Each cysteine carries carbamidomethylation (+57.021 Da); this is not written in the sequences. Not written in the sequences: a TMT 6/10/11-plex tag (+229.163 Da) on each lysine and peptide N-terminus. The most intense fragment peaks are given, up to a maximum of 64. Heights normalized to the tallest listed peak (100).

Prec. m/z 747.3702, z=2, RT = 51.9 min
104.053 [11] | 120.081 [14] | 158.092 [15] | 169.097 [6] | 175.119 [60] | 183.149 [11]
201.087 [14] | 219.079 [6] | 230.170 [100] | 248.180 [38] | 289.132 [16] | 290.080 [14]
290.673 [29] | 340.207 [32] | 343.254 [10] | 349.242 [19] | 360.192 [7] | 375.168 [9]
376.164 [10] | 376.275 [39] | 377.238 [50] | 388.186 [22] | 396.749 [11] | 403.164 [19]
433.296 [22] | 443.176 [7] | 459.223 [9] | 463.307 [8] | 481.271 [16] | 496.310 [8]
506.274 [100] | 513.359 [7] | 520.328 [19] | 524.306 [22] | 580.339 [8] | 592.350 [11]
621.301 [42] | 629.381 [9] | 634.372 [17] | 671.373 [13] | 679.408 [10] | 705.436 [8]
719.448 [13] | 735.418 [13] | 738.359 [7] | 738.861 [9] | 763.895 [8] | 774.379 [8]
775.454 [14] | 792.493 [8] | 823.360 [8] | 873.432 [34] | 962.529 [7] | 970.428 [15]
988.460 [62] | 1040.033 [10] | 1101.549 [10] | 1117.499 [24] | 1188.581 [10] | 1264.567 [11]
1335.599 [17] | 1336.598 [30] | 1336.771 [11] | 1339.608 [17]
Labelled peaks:
ion	m/z
Imm-M	104.05
Imm-F	120.08
y1-NH3	158.09
y1	175.12
int SM	219.08
intact tag	230.17
y2-NH3	289.13
a1	349.24
y3-NH3	376.16
b1	377.24
a2	496.31
y4	506.27
b2	524.31
y5	621.30
b3	671.37
precursor-H2O 2+	738.36
precursor-H2O 2+ isotope	738.86
y7	823.36
b5	873.43
y8	970.43
b6	988.46
b7	1101.55
y9	1117.50
b8	1188.58
Match: FFFSDDLSMR [0.99]
Molecular formula: C66[13C]4H101N14[15N]O19S | Calculated monoisotopic mass: 1492.7223 Da | Precursor mass error: +2.3 ppm | Share of listed intensity explained: 53% | Neutral mass: 1492.726 Da | Stretches of unproven order: S4-D5

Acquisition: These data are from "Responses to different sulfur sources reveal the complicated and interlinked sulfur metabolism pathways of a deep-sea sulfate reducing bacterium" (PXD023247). The sample was sourced from Oceanidesulfovibrio marinus. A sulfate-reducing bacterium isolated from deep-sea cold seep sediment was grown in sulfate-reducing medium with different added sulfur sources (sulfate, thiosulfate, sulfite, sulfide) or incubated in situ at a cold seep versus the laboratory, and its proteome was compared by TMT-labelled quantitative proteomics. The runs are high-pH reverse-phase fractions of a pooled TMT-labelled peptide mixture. Sample details: run type: fraction series; strain: CS1; material: cells. Digest: trypsin. Instrument: Q Exactive Plus; fragmentation: HCD.